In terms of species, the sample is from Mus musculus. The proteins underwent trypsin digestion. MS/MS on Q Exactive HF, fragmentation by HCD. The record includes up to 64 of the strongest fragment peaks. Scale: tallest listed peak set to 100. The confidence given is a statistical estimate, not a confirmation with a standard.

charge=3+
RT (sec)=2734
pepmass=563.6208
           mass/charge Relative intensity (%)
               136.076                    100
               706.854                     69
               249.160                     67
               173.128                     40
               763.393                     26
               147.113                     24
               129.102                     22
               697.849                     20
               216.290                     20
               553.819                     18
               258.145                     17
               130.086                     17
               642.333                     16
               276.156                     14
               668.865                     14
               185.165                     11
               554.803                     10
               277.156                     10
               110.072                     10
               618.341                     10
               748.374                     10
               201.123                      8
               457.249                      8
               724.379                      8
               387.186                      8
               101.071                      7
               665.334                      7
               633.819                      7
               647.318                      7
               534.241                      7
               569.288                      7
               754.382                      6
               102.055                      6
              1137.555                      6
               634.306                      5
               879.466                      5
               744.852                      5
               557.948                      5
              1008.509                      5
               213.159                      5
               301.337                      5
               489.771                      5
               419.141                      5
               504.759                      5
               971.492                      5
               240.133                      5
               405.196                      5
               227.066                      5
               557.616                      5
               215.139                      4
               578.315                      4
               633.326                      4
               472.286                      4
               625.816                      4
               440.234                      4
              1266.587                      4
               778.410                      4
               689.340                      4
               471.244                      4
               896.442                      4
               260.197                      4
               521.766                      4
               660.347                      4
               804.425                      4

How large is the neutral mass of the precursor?
Taking the proton mass 1.00728 off the m/z and then multiplying by 3 gives 1687.841 Da.

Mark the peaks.
136.08 = Imm-Y | 706.85 = y11(2+) | 249.16 = a2 | 763.39 = y12(2+) | 147.11 = y1 | 129.10 = y1-H2O | 697.85 = y11-H2O(2+) | 258.15 = y2-H2O | 130.09 = y1-NH3 | 642.33 = y10(2+) | 276.16 = y2 | 277.16 = b2 | 110.07 = Imm-H | 748.37 = y6 | 387.19 = y3-H2O | 633.82 = b10-H2O(2+) | 647.32 = y5 | 534.24 = y4 | 754.38 = y12-H2O(2+) | 102.06 = Imm-E | 557.95 = precursor-NH3(3+) | 405.20 = y3 | 557.62 = precursor-H2O(3+) | 215.14 = TL internal | 578.32 = b9(2+) | 633.33 = y10-H2O(2+) | 471.24 = b7(2+) | 521.77 = b8(2+) | 804.43 = b6

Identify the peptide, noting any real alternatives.
YIEERLHTLEEEK 99%